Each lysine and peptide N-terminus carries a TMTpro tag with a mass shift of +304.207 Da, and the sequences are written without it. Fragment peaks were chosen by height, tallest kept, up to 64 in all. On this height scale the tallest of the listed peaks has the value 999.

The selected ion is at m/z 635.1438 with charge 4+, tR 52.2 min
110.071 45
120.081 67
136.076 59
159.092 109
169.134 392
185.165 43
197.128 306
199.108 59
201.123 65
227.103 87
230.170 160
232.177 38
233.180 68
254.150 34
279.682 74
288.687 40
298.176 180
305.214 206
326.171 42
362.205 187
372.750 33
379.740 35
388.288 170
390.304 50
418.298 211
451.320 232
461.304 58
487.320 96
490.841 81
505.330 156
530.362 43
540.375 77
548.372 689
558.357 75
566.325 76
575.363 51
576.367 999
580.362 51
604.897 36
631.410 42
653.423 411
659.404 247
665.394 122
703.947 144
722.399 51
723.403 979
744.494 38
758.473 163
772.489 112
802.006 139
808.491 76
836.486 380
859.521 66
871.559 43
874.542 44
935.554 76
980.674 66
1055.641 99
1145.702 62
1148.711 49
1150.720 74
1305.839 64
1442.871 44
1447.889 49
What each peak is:
451.320,y1 +K
548.372,y2 +P
980.674,y3 +K
490.841,y3(2+)
540.375,y4(2+) +V
604.897,y5(2+) +E
1305.839,y6 +P
653.423,y6(2+)
703.947,y7(2+) +T
802.006,y9(2+) +PV
418.298,b1 +L
505.330,b2 +S
576.367,b3 +A
723.403,b4 +M(ox)
836.486,b5 +L
935.554,b6 +V
530.362,y2-H2O
487.320,b2-H2O
558.357,b3-H2O
659.404,b4-CH4SO
772.489,b5-CH4SO
871.559,b6-CH4SO
390.304,a1
808.491,a5
169.134,int(VP-CO)
197.128,int(VP)
199.108,int(TP)
201.123,int(VT)
227.103,int(PE)
298.176,int(PVT)
326.171,int(PEV)
758.473,int(PEVK)
305.214,whole tag
Possible identities:
- LSAM(ox)LVPVTPEVKPK	0.99
Molecular formula: C98[13C]21H204N20[15N]6O30S | Calculated mass: 2536.5484 Da | Precursor error: -0.9 ppm | Cleavages seen: 13 of 14 | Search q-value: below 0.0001 | Precursor neutral mass: 2536.546 Da | Order not fixed by the main ion series: P7-V8

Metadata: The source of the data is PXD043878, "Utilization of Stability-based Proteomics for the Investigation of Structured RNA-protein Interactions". The sample was obtained from Homo sapiens. Conditions of this sample: strain: LNCaP; material: nuclear lysate. Digest: trypsin. Run on Orbitrap Exploris 480, fragmented with HCD.